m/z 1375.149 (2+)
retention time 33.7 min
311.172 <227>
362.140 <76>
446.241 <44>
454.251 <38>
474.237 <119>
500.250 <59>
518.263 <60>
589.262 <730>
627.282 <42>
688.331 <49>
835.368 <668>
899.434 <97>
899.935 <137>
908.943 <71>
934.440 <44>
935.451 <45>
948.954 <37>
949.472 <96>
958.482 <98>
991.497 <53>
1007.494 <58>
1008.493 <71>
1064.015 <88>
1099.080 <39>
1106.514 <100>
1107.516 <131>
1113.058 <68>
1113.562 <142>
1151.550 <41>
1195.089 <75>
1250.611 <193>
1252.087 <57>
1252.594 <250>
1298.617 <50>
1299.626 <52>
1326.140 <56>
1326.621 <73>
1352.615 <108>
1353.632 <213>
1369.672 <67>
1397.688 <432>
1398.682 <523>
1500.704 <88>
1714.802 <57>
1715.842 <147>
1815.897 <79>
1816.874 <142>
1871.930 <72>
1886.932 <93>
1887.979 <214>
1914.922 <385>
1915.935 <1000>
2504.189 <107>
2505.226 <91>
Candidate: VPGGPNVRDDSGVFPGYTVPNVYDPM
Confidence in the match: 0.90
Modifications: none
Formula: C123H181N31O39S
Bond coverage: 11 of 25
Source protein: Propionyl-CoA carboxylase, alpha subunit (pccA, Q1DDA2)
Position in protein: 361-386
Protein's organism: Myxococcus xanthus
Precursor neutral mass: 2748.283 Da
Peak labels:
311.172 <227> = b4
362.140 <76> = y3
446.241 <44> = unknown
454.251 <38> = unknown
474.237 <119> = PNVY internal
500.250 <59> = unknown
518.263 <60> = PGYTV internal
589.262 <730> = PNVYD internal
627.282 <42> = unknown
688.331 <49> = unknown
835.368 <668> = y7
899.434 <97> = b18-H2O^2
899.935 <137> = b18-NH3^2
908.943 <71> = unknown
934.440 <44> = y8
935.451 <45> = y8 13C
948.954 <37> = b19-H2O^2
949.472 <96> = b19-NH3^2
958.482 <98> = unknown
991.497 <53> = unknown
1007.494 <58> = b10
1008.493 <71> = b10 13C
1064.015 <88> = unknown
1099.080 <39> = unknown
1106.514 <100> = unknown
1107.516 <131> = unknown
1113.058 <68> = b22^2
1113.562 <142> = b22^2 13C
1151.550 <41> = b12
1195.089 <75> = unknown
1250.611 <193> = b13
1252.087 <57> = b24^2
1252.594 <250> = unknown
1298.617 <50> = unknown
1299.626 <52> = unknown
1326.140 <56> = unknown
1326.621 <73> = unknown
1352.615 <108> = y12
1353.632 <213> = unknown
1369.672 <67> = unknown
1397.688 <432> = b14
1398.682 <523> = b14 13C
1500.704 <88> = unknown
1714.802 <57> = b17
1715.842 <147> = unknown
1815.897 <79> = b18
1816.874 <142> = unknown
1871.930 <72> = unknown
1886.932 <93> = unknown
1887.979 <214> = unknown
1914.922 <385> = b19
1915.935 <1000> = unknown
2504.189 <107> = unknown
2505.226 <91> = unknown

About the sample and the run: Organism: Myxococcus xanthus DK 1622. Conditions of this sample: strain: DK1622 background; material: cells. For digestion, trypsin was used. Instrument: Orbitrap Exploris 480; fragmentation: HCD.